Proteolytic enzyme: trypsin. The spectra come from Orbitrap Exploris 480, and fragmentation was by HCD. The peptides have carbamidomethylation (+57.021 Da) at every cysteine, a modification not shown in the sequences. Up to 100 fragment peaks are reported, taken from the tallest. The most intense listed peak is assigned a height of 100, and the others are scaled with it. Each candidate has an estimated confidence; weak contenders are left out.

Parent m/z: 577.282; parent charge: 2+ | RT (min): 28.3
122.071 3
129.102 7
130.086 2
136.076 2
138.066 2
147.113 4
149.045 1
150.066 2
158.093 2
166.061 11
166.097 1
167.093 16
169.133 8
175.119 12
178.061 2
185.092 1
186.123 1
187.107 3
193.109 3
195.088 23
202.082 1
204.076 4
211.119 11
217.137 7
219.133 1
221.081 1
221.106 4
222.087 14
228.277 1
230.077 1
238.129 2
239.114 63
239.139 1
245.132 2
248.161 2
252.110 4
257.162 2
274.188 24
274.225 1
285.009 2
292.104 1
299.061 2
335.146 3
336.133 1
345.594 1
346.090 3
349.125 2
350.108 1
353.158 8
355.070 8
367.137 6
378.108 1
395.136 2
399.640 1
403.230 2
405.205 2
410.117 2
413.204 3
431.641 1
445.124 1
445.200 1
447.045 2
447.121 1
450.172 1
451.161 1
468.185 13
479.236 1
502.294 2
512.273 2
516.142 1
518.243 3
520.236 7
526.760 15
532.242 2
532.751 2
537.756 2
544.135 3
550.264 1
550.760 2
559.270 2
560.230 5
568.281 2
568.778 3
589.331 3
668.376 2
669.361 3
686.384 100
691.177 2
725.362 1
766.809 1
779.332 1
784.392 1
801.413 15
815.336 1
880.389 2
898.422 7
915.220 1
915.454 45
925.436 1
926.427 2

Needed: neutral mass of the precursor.
From (m/z − 1.00728) × 2 we get 1152.549 Da.

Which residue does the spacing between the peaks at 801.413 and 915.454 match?
The residue mass of asparagine (N) is 114.043, which matches the gap of 114.041.

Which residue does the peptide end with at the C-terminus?
R (arginine).

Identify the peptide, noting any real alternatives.
THNDPSVEVR
Estimated confidence: 0.99

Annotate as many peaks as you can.
m/z 158.093: y_1-NH3
m/z 175.119: y_1
m/z 185.092: internal PS
m/z 187.107: internal SV
m/z 202.082: internal ND-CO
m/z 211.119: a_2
m/z 221.106: b_2-H2O
m/z 230.077: internal ND
m/z 239.114: b_2
m/z 252.110: internal HN
m/z 257.162: y_2-NH3
m/z 274.188: y_2
m/z 335.146: b_3-H2O
m/z 336.133: b_3-NH3
m/z 353.158: b_3
m/z 367.137: internal HND
m/z 403.230: y_3
m/z 413.204: internal PSVE
m/z 450.172: b_4-H2O
m/z 451.161: b_4-NH3
m/z 468.185: b_4
m/z 502.294: y_4
m/z 512.273: internal PSVEV
m/z 518.243: y_9-NH3 2+
m/z 526.760: y_9 2+
m/z 568.281: p-H2O 2+
m/z 568.778: p-H2O 2+ M+1
m/z 589.331: y_5
m/z 668.376: y_6-H2O
m/z 669.361: y_6-NH3
m/z 686.384: y_6
m/z 784.392: y_7-NH3
m/z 801.413: y_7
m/z 880.389: b_8
m/z 898.422: y_8-NH3
m/z 915.454: y_8

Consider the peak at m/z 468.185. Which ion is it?
m/z 468.185 is labelled b_4, which refers to the first 4 residues (THND), charge 1+.

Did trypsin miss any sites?
Zero.

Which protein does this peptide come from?
Vitellogenin (VG, Q27309), residues 728 to 737 (not unique: other genes encoding it, 1).